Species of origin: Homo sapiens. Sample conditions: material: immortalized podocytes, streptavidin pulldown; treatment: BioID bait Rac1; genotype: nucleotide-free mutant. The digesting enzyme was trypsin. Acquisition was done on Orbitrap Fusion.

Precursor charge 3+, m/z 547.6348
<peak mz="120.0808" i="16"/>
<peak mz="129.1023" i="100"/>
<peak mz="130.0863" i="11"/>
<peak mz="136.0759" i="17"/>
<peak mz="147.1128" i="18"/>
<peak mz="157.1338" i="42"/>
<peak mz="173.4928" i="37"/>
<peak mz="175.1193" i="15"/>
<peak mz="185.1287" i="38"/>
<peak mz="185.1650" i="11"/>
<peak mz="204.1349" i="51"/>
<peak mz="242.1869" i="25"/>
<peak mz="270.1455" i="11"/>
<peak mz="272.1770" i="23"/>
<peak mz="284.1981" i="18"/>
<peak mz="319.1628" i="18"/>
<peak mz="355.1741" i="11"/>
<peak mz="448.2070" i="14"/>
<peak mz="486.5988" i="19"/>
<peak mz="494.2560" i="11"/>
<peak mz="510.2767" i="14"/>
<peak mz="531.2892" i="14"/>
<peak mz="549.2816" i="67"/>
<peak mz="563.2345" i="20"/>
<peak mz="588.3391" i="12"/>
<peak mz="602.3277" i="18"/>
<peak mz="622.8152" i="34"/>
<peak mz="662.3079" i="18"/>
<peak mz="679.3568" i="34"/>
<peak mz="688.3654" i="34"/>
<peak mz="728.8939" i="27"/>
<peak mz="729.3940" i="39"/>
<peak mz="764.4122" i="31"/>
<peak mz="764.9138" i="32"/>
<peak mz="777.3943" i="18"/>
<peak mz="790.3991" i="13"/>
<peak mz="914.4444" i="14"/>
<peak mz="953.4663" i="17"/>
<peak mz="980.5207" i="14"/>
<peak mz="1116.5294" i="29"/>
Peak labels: 129.1023 y1-18 | 130.0863 y1-17 | 136.0759 imm(Y) | 147.1128 y1 | 157.1338 a2 | 185.1287 b2 | 204.1349 y2 | 242.1869 internal-LK | 284.1981 b3 | 319.1628 y3 | 448.2070 y4 | 563.2345 y5 | 622.8152 y10^2 | 662.3079 y6 | 679.3568 y11^2 | 728.8939 y12^2 | 729.3940 y12^2 iso1 | 764.4122 y13^2 | 764.9138 y13^2 iso1 | 790.3991 y7 | 953.4663 y8 | 1116.5294 y9
First choice: LAVLKYYKVDEN(+0.98)GK (confidence 0.99)
Modified residues: deamidation on N12
Share of listed intensity explained: 64%
From protein: Ubiquitin-ribosomal protein eS31 fusion protein (RPS27A, P62979)
Precursor neutral mass: 1639.883 Da
Residues whose order the peaks leave open: none